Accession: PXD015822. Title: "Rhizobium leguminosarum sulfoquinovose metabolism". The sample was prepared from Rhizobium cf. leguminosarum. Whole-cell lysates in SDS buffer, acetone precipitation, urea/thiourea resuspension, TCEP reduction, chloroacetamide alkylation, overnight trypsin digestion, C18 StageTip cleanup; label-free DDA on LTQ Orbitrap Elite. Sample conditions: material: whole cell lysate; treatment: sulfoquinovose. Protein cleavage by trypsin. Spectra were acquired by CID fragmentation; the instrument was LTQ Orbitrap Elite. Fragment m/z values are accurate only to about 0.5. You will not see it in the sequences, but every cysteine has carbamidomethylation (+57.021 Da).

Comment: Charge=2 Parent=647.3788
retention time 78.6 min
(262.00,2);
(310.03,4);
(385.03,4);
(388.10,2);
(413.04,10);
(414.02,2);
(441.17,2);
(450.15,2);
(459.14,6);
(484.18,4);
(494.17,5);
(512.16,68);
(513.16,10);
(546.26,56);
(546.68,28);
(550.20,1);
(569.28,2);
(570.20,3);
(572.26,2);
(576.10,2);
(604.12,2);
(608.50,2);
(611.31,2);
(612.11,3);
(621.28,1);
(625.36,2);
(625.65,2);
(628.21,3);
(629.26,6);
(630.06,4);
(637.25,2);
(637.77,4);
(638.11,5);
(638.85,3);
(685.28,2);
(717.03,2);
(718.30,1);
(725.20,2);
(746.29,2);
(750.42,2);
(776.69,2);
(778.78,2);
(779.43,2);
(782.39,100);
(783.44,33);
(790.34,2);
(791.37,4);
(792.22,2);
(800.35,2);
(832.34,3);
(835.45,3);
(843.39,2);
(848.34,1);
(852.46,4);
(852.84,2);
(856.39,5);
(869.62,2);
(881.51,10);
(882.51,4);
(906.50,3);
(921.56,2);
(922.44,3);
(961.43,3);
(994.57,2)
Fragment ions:
y3 388.10
y4 459.14
y6 685.28
y7 782.39
y8 881.51
y10 2+ 546.26
b4 413.04
b5 512.16
b8 835.45
b9 906.50
b5-H2O 494.17
a4 385.03
a5 484.18
b4 isotope 414.02
b5 isotope 513.16
y7 isotope 783.44
y8 isotope 882.51
Peptide: SDPIVPLIANVR, 99%
Mods: none
Elemental formula: C58H100N16O17
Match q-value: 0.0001
Measured neutral mass: 1292.743 Da
Residues whose order the peaks leave open: S1-D2, P3-I4, N10-R12